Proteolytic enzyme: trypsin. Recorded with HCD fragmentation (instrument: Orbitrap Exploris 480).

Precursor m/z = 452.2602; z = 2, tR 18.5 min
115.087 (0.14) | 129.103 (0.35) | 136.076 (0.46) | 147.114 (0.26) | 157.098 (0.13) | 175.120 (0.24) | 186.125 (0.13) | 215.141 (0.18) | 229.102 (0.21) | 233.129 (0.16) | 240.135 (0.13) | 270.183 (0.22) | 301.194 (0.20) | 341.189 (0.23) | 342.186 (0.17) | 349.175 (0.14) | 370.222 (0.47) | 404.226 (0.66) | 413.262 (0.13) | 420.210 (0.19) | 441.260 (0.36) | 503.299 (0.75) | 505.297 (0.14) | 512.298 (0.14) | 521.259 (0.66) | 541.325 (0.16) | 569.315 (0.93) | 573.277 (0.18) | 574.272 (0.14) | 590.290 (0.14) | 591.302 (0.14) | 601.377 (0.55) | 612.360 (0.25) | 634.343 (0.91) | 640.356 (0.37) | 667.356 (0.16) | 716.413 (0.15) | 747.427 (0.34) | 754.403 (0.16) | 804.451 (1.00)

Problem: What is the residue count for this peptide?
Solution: Residues: 9.

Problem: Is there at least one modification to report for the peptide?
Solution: No, none to report.

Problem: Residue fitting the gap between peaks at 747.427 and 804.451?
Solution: The gap is 57.024, which matches glycine (G), residue mass 57.021.

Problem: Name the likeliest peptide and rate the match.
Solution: VGILTASDK
Match probability: 0.90

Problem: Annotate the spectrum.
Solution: 147.11 is y1 | 349.18 is y3 | 420.21 is y4 | 521.26 is y5 | 634.34 is y6 | 747.43 is y7 | 804.45 is y8 | 157.10 is b2 | 270.18 is b3 | 129.10 is a2

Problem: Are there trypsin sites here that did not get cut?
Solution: The peptide contains none.

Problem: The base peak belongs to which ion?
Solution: You are looking at y8 at m/z 804.451, which corresponds to the last 8 residues (GILTASDK), charge 1+.

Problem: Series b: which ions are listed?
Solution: b2 and b3.

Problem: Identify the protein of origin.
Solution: Molybdopterin adenylyltransferase (GFC01_02500, A0A6N7IMH3, Desulfofundulus thermobenzoicus), residues 4 to 12; number of other genes with the same peptide: 1.